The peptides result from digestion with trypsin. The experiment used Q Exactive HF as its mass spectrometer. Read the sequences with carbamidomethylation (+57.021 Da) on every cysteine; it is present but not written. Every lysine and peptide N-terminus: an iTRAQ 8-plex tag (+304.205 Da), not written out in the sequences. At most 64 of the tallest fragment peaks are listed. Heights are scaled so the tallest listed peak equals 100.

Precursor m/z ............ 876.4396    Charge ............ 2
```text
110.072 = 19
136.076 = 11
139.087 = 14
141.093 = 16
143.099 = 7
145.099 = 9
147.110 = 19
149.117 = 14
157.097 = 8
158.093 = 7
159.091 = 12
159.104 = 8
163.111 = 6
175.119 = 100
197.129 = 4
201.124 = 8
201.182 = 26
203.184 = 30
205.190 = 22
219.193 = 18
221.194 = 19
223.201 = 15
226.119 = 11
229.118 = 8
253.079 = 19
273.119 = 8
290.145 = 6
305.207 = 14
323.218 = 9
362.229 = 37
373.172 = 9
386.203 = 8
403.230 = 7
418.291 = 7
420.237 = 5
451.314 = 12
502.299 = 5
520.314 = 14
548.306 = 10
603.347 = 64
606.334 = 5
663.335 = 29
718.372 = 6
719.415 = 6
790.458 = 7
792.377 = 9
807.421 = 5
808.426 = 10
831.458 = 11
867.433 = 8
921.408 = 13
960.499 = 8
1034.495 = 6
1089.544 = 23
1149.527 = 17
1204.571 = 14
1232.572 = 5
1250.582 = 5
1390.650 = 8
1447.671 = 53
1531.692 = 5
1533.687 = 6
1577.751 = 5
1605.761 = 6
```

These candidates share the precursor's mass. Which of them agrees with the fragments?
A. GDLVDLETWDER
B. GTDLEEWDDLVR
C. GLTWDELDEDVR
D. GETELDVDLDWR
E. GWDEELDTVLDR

Answer: E
Per candidate, the matched b and y ions number 4 for A, 6 for B, 4 for C, 4 for D and 20 for E.

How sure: very high
Annotation:
| m/z | ion |
|---|---|
| 158.093 | y1-NH3 |
| 159.091 | imm W |
| 175.119 | y1 |
| 201.124 | int. TV |
| 229.118 | int. LD |
| 273.119 | y2-NH3 |
| 290.145 | y2 |
| 362.229 | b1 |
| 386.203 | y3-NH3 |
| 403.230 | y3 |
| 502.299 | y4 |
| 520.314 | a2 |
| 548.306 | b2 |
| 603.347 | y5 |
| 663.335 | b3 |
| 718.372 | y6 |
| 792.377 | b4 |
| 831.458 | y7 |
| 867.433 | parent-H2O++ |
| 921.408 | b5 |
| 960.499 | y8 |
| 1034.495 | b6 |
| 1089.544 | y9 |
| 1149.527 | b7 |
| 1204.571 | y10 |
| 1232.572 | b8-H2O |
| 1250.582 | b8 |
| 1390.650 | y11 |
| 1577.751 | b11 |